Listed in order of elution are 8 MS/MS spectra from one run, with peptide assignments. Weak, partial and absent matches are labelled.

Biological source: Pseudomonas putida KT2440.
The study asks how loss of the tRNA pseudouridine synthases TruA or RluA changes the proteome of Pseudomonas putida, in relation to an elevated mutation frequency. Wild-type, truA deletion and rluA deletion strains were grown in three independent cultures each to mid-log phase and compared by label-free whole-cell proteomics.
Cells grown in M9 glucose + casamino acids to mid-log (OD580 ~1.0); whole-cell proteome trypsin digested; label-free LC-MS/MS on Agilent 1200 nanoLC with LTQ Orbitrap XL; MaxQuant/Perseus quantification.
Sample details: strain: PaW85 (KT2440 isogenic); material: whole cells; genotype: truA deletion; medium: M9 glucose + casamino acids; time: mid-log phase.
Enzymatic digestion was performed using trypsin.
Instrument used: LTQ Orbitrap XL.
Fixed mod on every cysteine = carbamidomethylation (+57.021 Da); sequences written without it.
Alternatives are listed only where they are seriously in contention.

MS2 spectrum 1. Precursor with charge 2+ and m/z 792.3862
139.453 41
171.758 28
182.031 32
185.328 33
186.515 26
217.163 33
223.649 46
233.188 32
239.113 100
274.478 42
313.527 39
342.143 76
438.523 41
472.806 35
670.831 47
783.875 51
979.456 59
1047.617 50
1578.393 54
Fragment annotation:
ion	m/z
y3 +HEG	342.143
y9	979.456
b2 +TH	239.113
precursor-NH3²⁺	783.875
Proposed peptide: THTHKDGKVHTHEG
Est. probability: 60%
Alternatives: none of these, 40%

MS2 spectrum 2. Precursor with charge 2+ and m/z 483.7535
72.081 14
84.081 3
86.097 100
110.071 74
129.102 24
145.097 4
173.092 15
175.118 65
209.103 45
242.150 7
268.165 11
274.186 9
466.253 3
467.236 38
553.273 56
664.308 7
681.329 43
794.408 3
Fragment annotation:
ion	m/z
y1 +R	175.118
y5	553.273
y6 +Q	681.329
y7 +I	794.408
b2 +AT	173.092
y6-NH3	664.308
b3-H2O	268.165
a2	145.097
internal IQ	242.150
imm(L/I)	86.097
Proposed peptide: ATIQGAYSR
Est. probability: 90%
Alternatives: none in contention

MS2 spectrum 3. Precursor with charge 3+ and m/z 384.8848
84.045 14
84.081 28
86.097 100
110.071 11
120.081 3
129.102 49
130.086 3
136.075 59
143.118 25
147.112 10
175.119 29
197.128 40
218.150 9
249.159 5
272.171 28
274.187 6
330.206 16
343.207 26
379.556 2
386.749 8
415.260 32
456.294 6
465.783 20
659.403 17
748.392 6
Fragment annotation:
ion	m/z
y1 +R	175.119
y2 +P	272.171
y3 +A	343.207
y4 +L	456.294
y6 +EY	748.392
a2	249.159
imm(E-H2O)	84.045
imm(K-NH3)	84.081
imm(L/I)	86.097
imm(Y)	136.075
Proposed peptide: YLKEYLAPR
Est. probability: 90%
Alternatives: none in contention

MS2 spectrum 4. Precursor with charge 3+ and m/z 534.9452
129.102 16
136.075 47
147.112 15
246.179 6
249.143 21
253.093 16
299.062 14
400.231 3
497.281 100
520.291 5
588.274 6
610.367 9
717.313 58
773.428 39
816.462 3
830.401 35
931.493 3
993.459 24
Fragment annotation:
ion	m/z
y4	400.231
y5 +P	497.281
y5²⁺	249.143
y6 +I	610.367
y7 +Y	773.428
b5	588.274
b6 +E	717.313
b7 +I	830.401
b8 +Y	993.459
imm(Y)	136.075
Proposed peptide: RSETNEIYIPAGPR
Est. probability: 90%
Alternatives: none in contention

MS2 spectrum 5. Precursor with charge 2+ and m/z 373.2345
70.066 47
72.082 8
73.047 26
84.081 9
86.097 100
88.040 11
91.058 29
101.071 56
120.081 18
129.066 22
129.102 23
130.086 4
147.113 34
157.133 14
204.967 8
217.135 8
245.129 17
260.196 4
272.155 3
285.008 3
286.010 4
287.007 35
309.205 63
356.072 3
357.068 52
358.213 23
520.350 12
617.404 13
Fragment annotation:
ion	m/z
y1 +K	147.113
y2 +I	260.196
y4 +FI	520.350
y5 +P	617.404
y5²⁺	309.205
b2 +GA	129.066
y1-H2O	129.102
y1-NH3	130.086
a2	101.071
internal PF-CO	217.135
internal PF	245.129
internal PFI	358.213
imm(P)	70.066
imm(K-NH3)	84.081
imm(L/I)	86.097
imm(F)	120.081
Proposed peptide: GAPFIIK
Est. probability: 50%
Alternatives: GAPFILK, 15%; none of these, 35%

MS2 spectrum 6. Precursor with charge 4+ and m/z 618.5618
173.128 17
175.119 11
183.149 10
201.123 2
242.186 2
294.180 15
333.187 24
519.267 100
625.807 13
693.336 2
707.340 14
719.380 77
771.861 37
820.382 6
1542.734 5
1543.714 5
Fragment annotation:
ion	m/z
y1 +R	175.119
y3 +SA	333.187
y4 +W	519.267
y6 +TV	719.380
b2 +LK	242.186
b10²⁺	625.807
b11²⁺ +Y	707.340
b12²⁺ +E	771.861
b13²⁺ +P	820.382
internal TV-CO	173.128
internal TV	201.123
Proposed peptide: LKEEYKVECAYEPITVWSAR
Est. probability: 90%
Alternatives: none in contention

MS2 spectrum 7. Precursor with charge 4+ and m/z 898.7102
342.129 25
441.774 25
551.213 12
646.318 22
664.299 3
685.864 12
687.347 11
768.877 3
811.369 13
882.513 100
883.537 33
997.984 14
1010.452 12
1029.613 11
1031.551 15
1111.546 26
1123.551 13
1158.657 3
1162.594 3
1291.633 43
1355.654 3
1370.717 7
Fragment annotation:
ion	m/z
y8²⁺	441.774
y9 +F	1029.613
y10 +E	1158.657
y12 +PD	1370.717
y12²⁺	685.864
b10	1355.654
b17²⁺	997.984
b19²⁺ +IN	1111.546
internal PDE	342.129
Proposed peptide: MIENFWKDKYPAGITAEINPDEFPNIQAVLK
Est. probability: 60%
Alternatives: none of these, 40%

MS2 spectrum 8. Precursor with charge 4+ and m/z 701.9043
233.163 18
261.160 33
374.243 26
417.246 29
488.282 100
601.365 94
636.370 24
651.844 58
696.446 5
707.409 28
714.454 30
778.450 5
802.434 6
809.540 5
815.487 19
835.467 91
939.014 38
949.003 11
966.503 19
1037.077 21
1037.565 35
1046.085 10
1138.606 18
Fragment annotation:
ion	m/z
y3 +LER	417.246
y4 +A	488.282
y5 +L	601.365
y6 +L	714.454
y7 +T	815.487
y16²⁺	949.003
b6	696.446
b7 +L	809.540
b16²⁺	939.014
b18²⁺ +LT	1046.085
b18-H2O²⁺	1037.077
b18-NH3²⁺	1037.565
Proposed peptide: MLKPILLVEDNPRDLELTLLALER
Est. probability: 90%
Alternatives: none in contention